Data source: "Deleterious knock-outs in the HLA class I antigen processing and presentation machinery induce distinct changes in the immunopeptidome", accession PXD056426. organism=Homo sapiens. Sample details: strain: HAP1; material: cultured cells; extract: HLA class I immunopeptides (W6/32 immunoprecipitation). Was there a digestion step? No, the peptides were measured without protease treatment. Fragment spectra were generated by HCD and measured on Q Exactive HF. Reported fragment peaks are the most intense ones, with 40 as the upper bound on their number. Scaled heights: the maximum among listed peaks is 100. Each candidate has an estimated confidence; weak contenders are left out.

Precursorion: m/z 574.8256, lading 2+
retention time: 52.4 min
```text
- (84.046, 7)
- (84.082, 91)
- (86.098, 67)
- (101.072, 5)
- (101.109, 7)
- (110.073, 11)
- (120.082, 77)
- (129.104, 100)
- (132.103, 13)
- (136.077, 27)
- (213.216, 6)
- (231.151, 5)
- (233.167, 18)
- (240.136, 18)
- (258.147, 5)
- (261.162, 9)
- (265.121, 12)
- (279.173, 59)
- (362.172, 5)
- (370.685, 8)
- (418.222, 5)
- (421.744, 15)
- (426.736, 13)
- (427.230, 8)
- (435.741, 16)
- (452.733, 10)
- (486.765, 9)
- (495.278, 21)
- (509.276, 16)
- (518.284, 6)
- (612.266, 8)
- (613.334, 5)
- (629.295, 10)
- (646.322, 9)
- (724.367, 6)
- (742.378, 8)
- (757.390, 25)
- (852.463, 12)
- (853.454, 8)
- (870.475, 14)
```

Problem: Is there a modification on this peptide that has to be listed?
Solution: No.

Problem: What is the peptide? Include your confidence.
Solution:
- KEENQKIFL (confident)

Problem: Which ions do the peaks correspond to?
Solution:
immonium E-H2O	84.046
immonium K-NH3	84.082
immonium L/I	86.098
immonium Q	101.072
a1	101.109
immonium F	120.082
y1	132.103
b2-H2O	240.136
b2	258.147
y2-H2O	261.162
y2	279.173
b6-NH3^2+	370.685
b7-H2O^2+	426.736
b7-NH3^2+	427.230
b7^2+	435.741
b8^2+	509.276
b5-NH3	612.266
b5	629.295
b6	757.390
b7-H2O	852.463
b7-NH3	853.454
b7	870.475

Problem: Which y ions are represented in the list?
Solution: y1 and y2.